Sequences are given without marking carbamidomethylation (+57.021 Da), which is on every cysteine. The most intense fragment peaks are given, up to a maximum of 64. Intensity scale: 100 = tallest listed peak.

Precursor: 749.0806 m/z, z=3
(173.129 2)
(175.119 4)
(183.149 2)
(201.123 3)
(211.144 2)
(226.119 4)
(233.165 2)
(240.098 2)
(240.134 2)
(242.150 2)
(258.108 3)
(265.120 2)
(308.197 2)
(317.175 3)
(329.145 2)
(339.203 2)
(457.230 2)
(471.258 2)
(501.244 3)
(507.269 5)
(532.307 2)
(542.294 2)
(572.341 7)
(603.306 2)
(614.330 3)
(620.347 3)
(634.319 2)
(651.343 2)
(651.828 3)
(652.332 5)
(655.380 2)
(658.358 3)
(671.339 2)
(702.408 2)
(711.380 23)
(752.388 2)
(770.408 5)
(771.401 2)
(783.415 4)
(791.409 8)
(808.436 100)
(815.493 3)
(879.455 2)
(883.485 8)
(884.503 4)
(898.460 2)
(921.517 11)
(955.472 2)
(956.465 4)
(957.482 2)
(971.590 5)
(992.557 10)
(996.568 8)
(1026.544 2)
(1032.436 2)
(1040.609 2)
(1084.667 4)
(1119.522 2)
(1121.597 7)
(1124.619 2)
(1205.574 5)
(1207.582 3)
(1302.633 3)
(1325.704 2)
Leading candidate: VKENALDLLQEALPPLYYR - very strong
Elemental formula: C104H165N25O30
Share of listed intensity explained: 67%
Order not shown by the fragments: V1-N4
Fragment ions:
175.119,y_1+
501.244,y_3+
614.330,y_4+
711.380,y_5+
808.436,y_6+
921.517,y_7+
992.557,y_8+
1121.597,y_9+
471.258,b_4+
542.294,b_5+
655.380,b_6+
770.408,b_7+
883.485,b_8+
996.568,b_9+
1124.619,b_10+
791.409,y_6-NH3+
211.144,b_2-NH3+
339.203,b_3-H2O+
752.388,b_7-H2O+
240.098,internal QE-H2O
242.150,internal LQ
258.108,internal QE
308.197,internal LPP
329.145,internal QEA
634.319,internal PPLYY

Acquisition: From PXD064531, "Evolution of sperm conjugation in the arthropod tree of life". Recorded for this sample: organism: Cuerna striata; material: spermatostyles (pooled from several males); extract: SDS-PAGE gel slice, in-gel tryptic digest; fraction: gel slice 2. For digestion, trypsin was used. Instrument: Orbitrap Fusion Lumos.